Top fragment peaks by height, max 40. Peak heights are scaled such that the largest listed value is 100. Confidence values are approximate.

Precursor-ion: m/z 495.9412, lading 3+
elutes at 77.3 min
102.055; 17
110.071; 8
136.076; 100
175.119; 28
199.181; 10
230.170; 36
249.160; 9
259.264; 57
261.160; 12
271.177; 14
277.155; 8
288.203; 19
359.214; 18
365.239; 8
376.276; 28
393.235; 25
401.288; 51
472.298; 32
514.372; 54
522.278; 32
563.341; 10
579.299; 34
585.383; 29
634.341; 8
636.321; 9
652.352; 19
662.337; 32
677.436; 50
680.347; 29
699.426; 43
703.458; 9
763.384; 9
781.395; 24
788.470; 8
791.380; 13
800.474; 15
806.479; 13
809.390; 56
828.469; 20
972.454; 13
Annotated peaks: [(102.055, "Imm-E"), (136.076, "Imm-Y"), (175.119, "y1"), (230.170, "cleaved tag"), (249.160, "int. YL-CO"), (271.177, "y2-NH3"), (277.155, "int. YL"), (288.203, "y2"), (365.239, "a1"), (393.235, "b1"), (401.288, "y3"), (514.372, "y4"), (522.278, "b2"), (579.299, "b3"), (652.352, "a4"), (662.337, "b4-H2O"), (677.436, "y5"), (680.347, "b4"), (781.395, "a5"), (788.470, "y6-H2O"), (791.380, "b5-H2O"), (806.479, "y6"), (809.390, "b5"), (972.454, "b6")]
Best match: [TMT6plex]-YEGTEYLILR
Match probability: 99%
Other possibilities: nothing close
Precursor mass error: -4.0 ppm
Share of listed intensity explained: 69%
Bonds covered: 9 of 9
Protein: Co-chaperonin GroES (groES, P28599)
Residues: 76-85
Measured neutral mass: 1484.802 Da
Order taken from the database: none

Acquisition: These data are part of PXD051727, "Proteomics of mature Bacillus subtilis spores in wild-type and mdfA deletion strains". The origin of the sample is Bacillus subtilis PY79. The sample: strain: PY79; material: mature spores; extract: high pH reversed-phase peptide fraction; fraction: 3. Cleaved with trypsin. Acquisition instrument: Orbitrap Fusion.